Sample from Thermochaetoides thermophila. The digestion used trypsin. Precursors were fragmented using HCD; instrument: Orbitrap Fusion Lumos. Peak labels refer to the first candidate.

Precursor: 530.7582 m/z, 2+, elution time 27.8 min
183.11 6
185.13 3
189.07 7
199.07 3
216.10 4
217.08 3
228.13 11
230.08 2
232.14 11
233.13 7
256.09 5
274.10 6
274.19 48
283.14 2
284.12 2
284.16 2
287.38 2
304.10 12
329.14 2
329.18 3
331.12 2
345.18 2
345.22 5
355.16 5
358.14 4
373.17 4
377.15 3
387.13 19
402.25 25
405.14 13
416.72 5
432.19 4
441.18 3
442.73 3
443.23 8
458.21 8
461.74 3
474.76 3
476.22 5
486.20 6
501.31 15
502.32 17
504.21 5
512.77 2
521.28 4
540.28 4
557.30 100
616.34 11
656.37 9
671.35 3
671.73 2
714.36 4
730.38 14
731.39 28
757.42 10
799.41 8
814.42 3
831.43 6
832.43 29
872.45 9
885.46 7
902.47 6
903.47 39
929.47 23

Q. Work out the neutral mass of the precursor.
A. Subtract 1.00728 from the m/z and multiply the result by 2: 1059.502 Da.

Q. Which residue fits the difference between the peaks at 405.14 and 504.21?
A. With a residue mass of 99.07, valine (V) matches the gap of 99.07.

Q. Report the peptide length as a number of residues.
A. The peptide has 10 residues.

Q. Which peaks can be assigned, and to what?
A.
189.07  b2+
199.07  DT-H2O internal
217.08  DT internal
256.09  GDT-H2O internal
274.10  GDT internal
274.19  y2+
284.12  PAD internal
304.10  b3+
373.17  GDTV internal
377.15  a4+
387.13  b4-H2O+
405.14  b4+
476.22  a5+
486.20  b5-H2O+
504.21  b5+
540.28  y5-NH3+
557.30  y5+
656.37  y6+
757.42  y7+
872.45  y8+
929.47  y9+

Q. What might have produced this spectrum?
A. MGDTVPADVR - 0.99
Probable second peptide in the scan: GVATNDVGIGR (2+, m/z 529.78): b3+ 228.13, y2+ 232.14, b4+ 329.18, y3+ 345.22, y4+ 402.25, y5+ 501.31, y6+ 616.34, y7+ 730.38, y8+ 831.43, y9+ 902.47